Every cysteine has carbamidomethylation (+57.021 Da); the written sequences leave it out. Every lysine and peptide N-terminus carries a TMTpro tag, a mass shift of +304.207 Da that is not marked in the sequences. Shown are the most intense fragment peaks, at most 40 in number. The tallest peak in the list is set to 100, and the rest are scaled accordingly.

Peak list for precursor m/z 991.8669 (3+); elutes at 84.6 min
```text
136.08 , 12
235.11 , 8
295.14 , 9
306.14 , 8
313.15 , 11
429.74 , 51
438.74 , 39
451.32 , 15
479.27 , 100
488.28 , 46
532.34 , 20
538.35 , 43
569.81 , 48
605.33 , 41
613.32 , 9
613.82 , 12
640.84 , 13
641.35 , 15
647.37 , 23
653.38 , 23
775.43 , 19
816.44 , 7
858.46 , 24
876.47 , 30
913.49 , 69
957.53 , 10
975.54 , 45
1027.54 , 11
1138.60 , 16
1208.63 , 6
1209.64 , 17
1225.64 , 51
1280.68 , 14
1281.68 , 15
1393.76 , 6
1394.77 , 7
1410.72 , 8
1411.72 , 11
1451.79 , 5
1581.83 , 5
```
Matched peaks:
- 451.32: y1
- 538.35: y2
- 653.38: y3
- 816.44: y4
- 913.49: y5
- 1027.54: y6
- 1225.64: y8
- 613.32: y8++
- 1410.72: y10
- 532.34: b3
- 647.37: b4
- 775.43: b5
- 876.47: b6
- 975.54: b7
- 1138.60: b8
- 1209.64: b9
- 1280.68: b10
- 1393.76: b11
- 858.46: b6-H2O
- 957.53: b7-H2O
- 235.11: int YA
- 295.14: int PTN-H2O
- 306.14: int YAA
- 313.15: int PTN
- 136.08: imm Y
- 613.82: y8++ M+1
- 1281.68: b10 M+1
- 1394.77: b11 M+1
- 1411.72: y10 M+1
Interpretation: GAVDQTVYAALGLGQPTNPYDSK, near certain
Formula: C120[13C]14H211N29[15N]4O42
Precursor error: +1.6 ppm
Explained intensity: 60%
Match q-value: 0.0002
Protein match: enoyl-CoA hydratase (Bd1836, Q6MM12)
Residues: 602-624
Precursor neutral mass: 2972.579 Da

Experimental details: Species of origin: Bdellovibrio bacteriovorus HD100. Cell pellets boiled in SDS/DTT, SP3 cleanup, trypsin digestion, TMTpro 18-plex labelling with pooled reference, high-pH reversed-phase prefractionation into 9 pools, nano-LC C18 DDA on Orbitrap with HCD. Digestion enzyme: trypsin. The mass spectrometer was Orbitrap Fusion Lumos.